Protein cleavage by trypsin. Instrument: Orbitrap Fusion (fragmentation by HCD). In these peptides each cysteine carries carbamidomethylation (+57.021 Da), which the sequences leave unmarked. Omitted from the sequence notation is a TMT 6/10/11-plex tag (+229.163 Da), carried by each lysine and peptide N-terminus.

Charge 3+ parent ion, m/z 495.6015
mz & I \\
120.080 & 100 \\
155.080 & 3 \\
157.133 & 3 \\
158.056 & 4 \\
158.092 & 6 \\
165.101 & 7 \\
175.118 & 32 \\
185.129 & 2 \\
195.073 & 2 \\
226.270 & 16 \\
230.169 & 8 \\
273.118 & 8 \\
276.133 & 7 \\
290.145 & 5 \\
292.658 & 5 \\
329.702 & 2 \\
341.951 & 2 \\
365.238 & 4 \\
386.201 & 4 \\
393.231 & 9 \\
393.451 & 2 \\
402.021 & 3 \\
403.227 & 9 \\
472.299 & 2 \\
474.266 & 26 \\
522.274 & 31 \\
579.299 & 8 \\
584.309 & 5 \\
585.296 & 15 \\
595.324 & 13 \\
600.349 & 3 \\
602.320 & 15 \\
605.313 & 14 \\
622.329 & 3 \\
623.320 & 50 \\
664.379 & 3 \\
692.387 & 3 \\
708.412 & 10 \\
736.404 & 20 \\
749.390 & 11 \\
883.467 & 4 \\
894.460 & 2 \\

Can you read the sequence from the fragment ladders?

The precursor ion (m/z 495.6015, charge 3+) has a neutral mass of 1483.783 Da.

From a start of water plus a proton (19.018), the y ions read from the C-terminal end:
y1 175.118: +156.100 = R
y2 290.145: +115.027 = D
y3 403.227: +113.082 = L/I
y4 474.266: +71.039 = A
y5 602.320: +128.054 = Q
y6 749.390: +147.070 = F
From the last y ion to the intact peptide (MH+): 735.40 = residues left unassigned

b ladder as read from the N-terminus, with a proton (1.007) as the base:
b1 393.231: +392.224 = Y with the terminal +229.16
b2 522.274: +129.043 = E
b3 623.320: +101.046 = T
b4 736.404: +113.084 = L/I
b5 883.467: +147.063 = F

YETLFQALDR matches; calculated mass 1483.787 Da. Note that the steps do not separate L from I.

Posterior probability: 0.99
Interpreted peaks: 120.08 (F immonium); 157.13 (int. AL-CO); 158.09 (y1-NH3); 175.12 (y1); 185.13 (int. AL); 230.17 (cleaved tag); 273.12 (y2-NH3); 276.13 (int. FQ); 290.15 (y2); 292.66 (y5-H2O²⁺); 365.24 (a1); 386.20 (y3-NH3); 393.23 (b1); 403.23 (y3); 474.27 (y4); 522.27 (b2); 584.31 (y5-H2O); 585.30 (y5-NH3); 595.32 (a3); 602.32 (y5); 605.31 (b3-H2O); 623.32 (b3); 708.41 (a4); 736.40 (b4); 749.39 (y6); 883.47 (b5)